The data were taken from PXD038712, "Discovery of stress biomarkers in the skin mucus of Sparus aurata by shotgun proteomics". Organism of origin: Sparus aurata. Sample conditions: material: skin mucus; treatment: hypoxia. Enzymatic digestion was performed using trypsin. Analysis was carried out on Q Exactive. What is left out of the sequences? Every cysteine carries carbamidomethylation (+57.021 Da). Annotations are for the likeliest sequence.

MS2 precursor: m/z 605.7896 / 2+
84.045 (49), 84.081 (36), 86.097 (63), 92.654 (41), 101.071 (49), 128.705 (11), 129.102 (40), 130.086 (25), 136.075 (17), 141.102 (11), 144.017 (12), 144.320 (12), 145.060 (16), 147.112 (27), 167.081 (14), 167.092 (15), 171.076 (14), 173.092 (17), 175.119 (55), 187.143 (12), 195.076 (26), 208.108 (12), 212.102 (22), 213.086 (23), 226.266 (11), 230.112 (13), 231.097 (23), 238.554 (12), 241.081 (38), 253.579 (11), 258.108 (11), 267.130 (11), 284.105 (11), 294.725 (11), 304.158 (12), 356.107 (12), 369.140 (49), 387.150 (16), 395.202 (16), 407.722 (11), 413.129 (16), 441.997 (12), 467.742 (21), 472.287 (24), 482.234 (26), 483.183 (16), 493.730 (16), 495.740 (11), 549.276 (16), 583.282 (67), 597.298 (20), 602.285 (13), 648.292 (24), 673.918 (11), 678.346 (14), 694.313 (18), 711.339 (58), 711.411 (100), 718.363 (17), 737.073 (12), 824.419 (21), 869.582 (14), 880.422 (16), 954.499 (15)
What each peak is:
175.119,y1 +R
395.202,y3 +GY
482.234,y4 +S
583.282,y5 +T
711.339,y6 +Q
824.419,y7 +L
387.150,b3 +EEQ
694.313,y6-NH3
467.742,y8-H2O++
241.081,b2-H2O
369.140,b3-H2O
231.097,a2
84.045,immonium E-H2O
86.097,immonium L/I
101.071,immonium Q
136.075,immonium Y
Candidate: EEQLQTSGYR (near certain, 99%)
PTMs: none; Molecular formula: C50H79N15O20; Calculated mass: 1209.5626 Da; Precursor mass error: +1.7 ppm; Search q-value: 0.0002; Protein match: Sortilin (SORT1, A0A671TGC7); Species: Sparus aurata; Residues the ladder does not order: E1-Q3, G8-Y9